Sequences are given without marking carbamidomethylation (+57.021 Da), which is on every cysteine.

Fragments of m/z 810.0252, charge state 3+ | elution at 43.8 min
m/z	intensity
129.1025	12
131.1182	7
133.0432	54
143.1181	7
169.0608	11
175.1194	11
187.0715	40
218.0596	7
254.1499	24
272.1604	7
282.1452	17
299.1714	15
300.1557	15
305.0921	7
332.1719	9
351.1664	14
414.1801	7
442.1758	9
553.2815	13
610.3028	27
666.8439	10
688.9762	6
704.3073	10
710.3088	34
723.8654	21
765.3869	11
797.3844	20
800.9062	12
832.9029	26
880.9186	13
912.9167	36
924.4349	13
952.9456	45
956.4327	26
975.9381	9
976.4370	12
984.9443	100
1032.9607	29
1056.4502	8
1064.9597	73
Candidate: EGICGSCAM(+15.99)NINGGNTLACTRR
Match confidence: 99%
Mods: oxidation on M9
Molecular formula: C92H158N34O35S4
Theoretical neutral mass: 2427.0512 Da
Error: +1.1 ppm
Bonds covered: 13 of 21
From protein: Succinate dehydrogenase [ubiquinone] iron-sulfur subunit, mitochondrial (SDHB, P21912)
Location: 95-116
Species: Homo sapiens
Precursor neutral mass: 2427.054 Da
Order not fixed by the main ion series: E1-G2, G13-L17, A18-R21
Fragment matches:
m/z 984.94: y18 2+
m/z 1064.96: y19 2+
m/z 133.04: imm(C(cam))
m/z 952.95: y18-CH4SO 2+
m/z 187.07: b2
m/z 912.92: y16 2+
m/z 710.31: y19 3+
m/z 1032.96: y19-CH4SO 2+
m/z 610.30: y11 2+
m/z 832.90: y15 2+
m/z 956.43: y17 2+
m/z 723.87: y13 2+
m/z 797.38: y14 2+
m/z 282.15: b3-H2O
m/z 300.16: b3
m/z 553.28: y10 2+
m/z 880.92: y16-CH4SO 2+
m/z 924.43: y17-CH4SO 2+
m/z 800.91: y15-CH4SO 2+
m/z 976.44: y18-NH3 2+
m/z 175.12: y1
m/z 765.39: y14-CH4SO 2+
m/z 169.06: b2-H2O
m/z 666.84: y12 2+
m/z 442.18: b4-H2O
m/z 975.94: y18-H2O 2+
m/z 332.17: y5 2+
m/z 1056.45: y19-NH3 2+
m/z 218.06: internal CG
m/z 272.16: a3
m/z 305.09: internal CGS

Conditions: The sample originates from Homo sapiens. K562 nuclei, UV-crosslinked (0.4 J/cm2) or not; serial poly(A) capture, RNase digestion; trypsin; direct injection or SAX pH fractions (or SCX for nuclear/cytoplasmic proteomes); nanoLC C18 180 min, Q Exactive Plus, DDA top12. Sample conditions: strain: K562; material: nuclear fraction; extract: total protein; method: nanoLC-MS/MS Q Exactive Plus, data-dependent. Enzymatic digestion was performed using trypsin. Fragmentation technique: HCD.